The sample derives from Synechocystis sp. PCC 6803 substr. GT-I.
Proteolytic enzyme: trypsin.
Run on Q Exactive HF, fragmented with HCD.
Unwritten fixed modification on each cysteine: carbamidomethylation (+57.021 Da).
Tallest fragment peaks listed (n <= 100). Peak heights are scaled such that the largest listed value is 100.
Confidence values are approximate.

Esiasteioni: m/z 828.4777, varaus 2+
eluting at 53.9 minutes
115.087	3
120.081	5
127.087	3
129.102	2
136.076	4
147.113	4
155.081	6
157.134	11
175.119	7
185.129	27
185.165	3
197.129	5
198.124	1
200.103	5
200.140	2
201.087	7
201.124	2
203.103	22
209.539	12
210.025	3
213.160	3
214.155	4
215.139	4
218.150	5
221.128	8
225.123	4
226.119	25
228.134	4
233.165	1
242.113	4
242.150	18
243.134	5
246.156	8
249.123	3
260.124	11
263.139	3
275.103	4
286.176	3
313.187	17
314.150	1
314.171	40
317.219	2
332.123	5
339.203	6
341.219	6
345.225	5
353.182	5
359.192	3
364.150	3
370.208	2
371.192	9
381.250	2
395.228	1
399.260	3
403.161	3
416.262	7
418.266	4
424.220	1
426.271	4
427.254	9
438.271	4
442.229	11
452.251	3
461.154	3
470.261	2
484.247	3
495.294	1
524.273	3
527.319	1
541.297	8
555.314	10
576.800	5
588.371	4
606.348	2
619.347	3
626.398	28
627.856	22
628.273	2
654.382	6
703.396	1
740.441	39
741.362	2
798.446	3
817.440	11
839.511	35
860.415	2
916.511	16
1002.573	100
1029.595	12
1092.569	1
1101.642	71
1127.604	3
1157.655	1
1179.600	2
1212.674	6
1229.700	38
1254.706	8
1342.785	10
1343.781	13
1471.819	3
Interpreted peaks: y1 175.119; y2 246.156; y3 345.225; y4 416.262; y6 626.398; y7 740.441; y8 839.511; y9 1002.573; y10 1101.642; y11 1229.700; y12 1342.785; y13 1471.819; b2 185.129; b3 314.171; b4 427.254; b5 555.314; b6 654.382; b7 817.440; b8 916.511; b10 1127.604; y11-17 1212.674; a2 157.134; a3 286.176; a4 399.260; a5 527.319; internal QV-28 200.140; internal AQ[Deamidated] 201.087; internal LQ-28 214.155; internal Q[Deamidated]L-28 215.139; internal QV 228.134; internal LQ 242.150; internal Q[Deamidated]L 243.134; internal VY 263.139; internal LQV 341.219; internal Q[Deamidated]LQ 371.192; internal PIAV 381.250; internal AQ[Deamidated]LQ 442.229; internal Q[Deamidated]LQV 470.261; imm(Y) 136.076; y12 13C 1343.781
Putative peptide: IAQ[Deamidated]LQVYVNPIAVAR (prob. 99%)
Modifications: deamidation on Q3
Theoretical neutral mass: 1654.9406 Da
Explained intensity: 66%
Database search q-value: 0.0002
Species: Synechocystis sp.
Residues whose order the peaks leave open: I1-A2